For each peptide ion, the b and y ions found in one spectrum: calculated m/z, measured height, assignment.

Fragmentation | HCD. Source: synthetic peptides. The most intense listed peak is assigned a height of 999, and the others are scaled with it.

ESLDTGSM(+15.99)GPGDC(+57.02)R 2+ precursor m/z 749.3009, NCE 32
175.119,95 <y1>
217.082,240 <b2>
330.166,47 <b3>
335.150,999 <y2>
404.657,18 <y7(2+)>
445.193,48 <b4>
448.173,16 <y8(2+)>
450.177,121 <y3>
476.684,18 <y9(2+)>
507.198,47 <y4>
527.208,88 <y10(2+)>
546.241,18 <b5>
603.262,29 <b6>
604.251,261 <y5>
661.272,541 <y6>
690.294,27 <b7>
808.308,141 <y7>
895.340,142 <y8>
952.361,333 <y9>
1053.409,227 <y10>
1168.436,192 <y11>
1281.520,35 <y12>
1368.552,11 <y13>

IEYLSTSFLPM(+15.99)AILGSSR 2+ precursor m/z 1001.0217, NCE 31
175.119,118 <y1>
243.134,701 <b2>
262.151,60 <y2>
406.197,891 <b3>
406.204,891 <y4>
474.253,93 <y9(2+)>
519.281,289 <b4>
519.289,289 <y5>
632.373,92 <y6>
703.410,65 <y7>
941.461,74 <b8>
947.498,999 <y9>
1060.582,357 <y10>
1207.650,249 <y11>
1294.682,196 <y12>
1395.730,203 <y13>
1482.755,299 <b13>
1482.762,299 <y14>

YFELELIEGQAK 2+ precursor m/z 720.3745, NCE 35
147.113,616 <y1>
311.139,999 <b2>
346.208,108 <y3>
403.230,579 <y4>
440.182,461 <b3>
532.273,696 <y5>
553.266,139 <b4>
645.357,430 <y6>
758.441,515 <y7>
887.483,545 <y8>
1000.567,336 <y9>
1129.610,481 <y10>

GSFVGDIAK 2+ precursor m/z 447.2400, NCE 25
145.061,102 <b2>
147.113,51 <y1>
218.150,66 <y2>
292.129,174 <b3>
301.679,4 <y6(2+)>
331.234,73 <y3>
375.213,262 <y7(2+)>
391.198,38 <b4>
418.729,12 <y8(2+)>
446.261,31 <y4>
503.282,999 <y5>
602.351,710 <y6>
749.419,313 <y7>

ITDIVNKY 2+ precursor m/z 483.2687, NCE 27
182.081,83 <y1>
215.139,467 <b2>
310.176,158 <y2>
318.689,6 <y5(2+)>
330.166,261 <b3>
376.203,6 <y6(2+)>
392.732,8 <b7(2+)>
424.219,282 <y3>
426.727,38 <y7(2+)>
443.250,61 <b4>
523.287,320 <y4>
542.318,26 <b5>
636.372,220 <y5>
656.361,15 <b6>
751.398,999 <y6>
784.456,12 <b7>
852.446,870 <y7>

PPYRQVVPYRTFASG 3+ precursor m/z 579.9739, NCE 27
163.071,121 <y2>
195.113,7 <b2>
234.108,11 <y3>
257.642,14 <b4(2+)>
321.672,57 <b5(2+)>
371.206,373 <b6(2+)>
420.740,795 <b7(2+)>
449.725,187 <y8(2+)>
469.266,15 <b8(2+)>
499.259,8 <y9(2+)>
514.277,11 <b4>
628.849,8 <b10(2+)>
638.326,14 <y6>
642.336,9 <b5>
679.372,8 <b11(2+)>
690.873,11 <y12(2+)>
741.404,119 <b6>
752.907,38 <b12(2+)>
772.404,86 <y13(2+)>
788.425,182 <b13(2+)>
820.931,999 <y14(2+)>
831.941,26 <b14(2+)>
840.473,91 <b7>
898.442,701 <y8>
997.510,24 <y9>

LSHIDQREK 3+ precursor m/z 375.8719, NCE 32
201.123,212 <b2>
280.661,277 <y4(2+)>
338.175,435 <y5(2+)>
338.182,435 <b3>
394.717,341 <y6(2+)>
463.246,416 <y7(2+)>
506.762,200 <y8(2+)>
560.315,999 <y4>
675.342,979 <y5>
788.426,790 <y6>

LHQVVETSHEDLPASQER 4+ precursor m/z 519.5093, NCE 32
175.119,216 <y1>
251.150,999 <b2>
260.130,122 <y4(2+)>
304.162,192 <y2>
344.175,442 <y6(2+)>
379.209,400 <b3>
432.220,246 <y3>
478.277,328 <b4>
577.346,105 <b5>
590.289,881 <y5>
591.281,250 <y10(2+)>
591.292,250 <b16(3+)>
638.302,305 <b11(2+)>
687.342,451 <y6>
694.844,375 <b12(2+)>
800.426,74 <y7>

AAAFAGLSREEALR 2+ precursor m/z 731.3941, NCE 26
143.081,142 <b2>
175.119,999 <y1>
214.119,355 <b3>
288.203,55 <y2>
359.240,650 <y3>
361.187,249 <b4>
430.733,25 <y7(2+)>
432.224,130 <b5>
488.283,328 <y4>
489.246,92 <b6>
515.786,64 <y9(2+)>
587.796,60 <b12(2+)>
602.330,59 <b7>
617.325,105 <y5>
624.838,80 <y11(2+)>
644.338,38 <b13(2+)>
660.357,147 <y12(2+)>
695.875,70 <y13(2+)>
845.463,44 <b9>
860.458,25 <y7>
974.505,160 <b10>
1030.564,23 <y9>
1103.548,277 <b11>
1174.585,86 <b12>
1287.669,375 <b13>

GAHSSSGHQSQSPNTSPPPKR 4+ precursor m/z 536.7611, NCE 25
249.163,26 <y4(2+)>
266.125,69 <b3>
297.690,510 <y5(2+)>
341.206,88 <y6(2+)>
361.154,52 <b8(2+)>
391.730,37 <y7(2+)>
400.267,41 <y3>
425.184,98 <b9(2+)>
454.864,57 <b14(3+)>
468.700,31 <b10(2+)>
488.547,271 <b15(3+)>
497.319,211 <y4>
517.557,36 <b16(3+)>
540.793,25 <y10(2+)>
576.245,273 <b12(2+)>
594.372,999 <y5>
604.823,23 <y11(2+)>
626.973,75 <y18(3+)>
648.339,103 <y12(2+)>
681.404,99 <y6>
681.793,221 <b14(2+)>
712.368,33 <y13(2+)>
721.301,33 <b8>
732.317,169 <b15(2+)>
775.833,108 <b16(2+)>
782.452,48 <y7>

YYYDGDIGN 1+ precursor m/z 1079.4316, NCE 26
133.061,28 <y1>
190.082,73 <y2>
303.166,158 <y3>
327.134,638 <b2>
418.193,52 <y4>
475.215,92 <y5>
490.197,165 <b3>
590.242,127 <y6>
605.224,250 <b4>
662.246,98 <b5>
753.305,343 <y7>
777.273,999 <b6>
890.357,328 <b7>
916.368,38 <y8>
947.378,144 <b8>

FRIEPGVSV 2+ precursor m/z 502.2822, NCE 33
118.086,375 <y1>
205.118,999 <y2>
304.177,59 <b2>
350.692,29 <b6(2+)>
400.227,52 <b7(2+)>
443.743,39 <b8(2+)>
458.261,57 <y5>
546.303,315 <b4>
700.378,765 <b6>
700.388,765 <y7>
799.446,665 <b7>
886.478,125 <b8>

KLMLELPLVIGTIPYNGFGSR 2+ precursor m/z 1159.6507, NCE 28
319.172,46 <y3>
486.311,126 <b4>
615.353,242 <b5>
728.438,994 <b6>
897.421,453 <y8>
938.574,127 <b8>
1010.505,88 <y9>
1037.643,277 <b9>
1111.553,72 <y10>
1168.575,430 <y11>
1281.659,326 <y12>
1308.796,54 <b12>
1380.727,121 <y13>
1421.880,135 <b13>
1493.811,66 <y14>
1590.864,999 <y15>
1703.948,98 <y16>

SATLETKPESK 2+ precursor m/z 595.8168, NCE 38
147.113,70 <y1>
159.076,260 <b2>
234.145,386 <y2>
260.124,319 <b3>
363.187,52 <y3>
373.208,20 <b4>
409.716,20 <y7(2+)>
460.240,999 <y4>
466.258,64 <y8(2+)>
502.251,14 <b5>
516.782,59 <y9(2+)>
552.301,18 <y10(2+)>
588.335,142 <y5>
603.298,12 <b6>
689.383,276 <y6>
818.425,379 <y7>
931.509,143 <y8>
957.489,6 <b9>
1032.557,73 <y9>
1044.521,3 <b10>
1103.594,3 <y10>